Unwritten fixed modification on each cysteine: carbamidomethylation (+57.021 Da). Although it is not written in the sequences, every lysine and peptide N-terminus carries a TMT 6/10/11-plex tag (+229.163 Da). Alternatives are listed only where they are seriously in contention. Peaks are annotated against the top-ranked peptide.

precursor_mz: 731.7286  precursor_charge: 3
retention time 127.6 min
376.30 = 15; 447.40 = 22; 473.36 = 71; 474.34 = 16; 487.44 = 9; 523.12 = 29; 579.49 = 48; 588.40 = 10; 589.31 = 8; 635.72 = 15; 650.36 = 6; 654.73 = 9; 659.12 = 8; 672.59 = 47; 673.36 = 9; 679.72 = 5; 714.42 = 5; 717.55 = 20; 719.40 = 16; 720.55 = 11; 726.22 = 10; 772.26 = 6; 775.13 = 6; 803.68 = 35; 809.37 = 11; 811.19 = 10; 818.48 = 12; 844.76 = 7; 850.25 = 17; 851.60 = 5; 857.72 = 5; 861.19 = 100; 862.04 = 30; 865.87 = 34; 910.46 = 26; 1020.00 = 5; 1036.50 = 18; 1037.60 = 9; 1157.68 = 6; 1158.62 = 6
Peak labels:
y_1 +K: 376.30
y_2 +P: 473.36
y_3 +D: 588.40
y_4 +M: 719.40
y_6 +WM: 1036.50
b_6^2: 487.44
b_7^2 +A: 523.12
b_8 +I: 1157.68
b_8^2: 579.49
b_9^2 +W: 672.59
b_11^2 +MM: 803.68
b_12^2 +D: 861.19
b_4-H2O: 714.42
y_2 iso1: 474.34
y_6 iso1: 1037.60
Call: RMNTLQAIWMMDPK
Probability: 99%
PTMs: only the fixed ones; Molecular formula: C91[13C]8H163N23[15N]2O24S3; Theoretical neutral mass: 2192.1674 Da; Backbone bonds with an ion: 8 of 13; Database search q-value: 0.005; Protein: Heat shock protein 75 kDa, mitochondrial (TRAP1, Q12931); Species: Homo sapiens; Residues the ladder does not order: R1-Q6

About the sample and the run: Origin (species): Homo sapiens. Cleavage enzyme: trypsin. Fragment spectra were generated by CID and measured on Orbitrap Fusion Lumos. Low-resolution MS/MS; allow 0.5 m/z on fragment masses.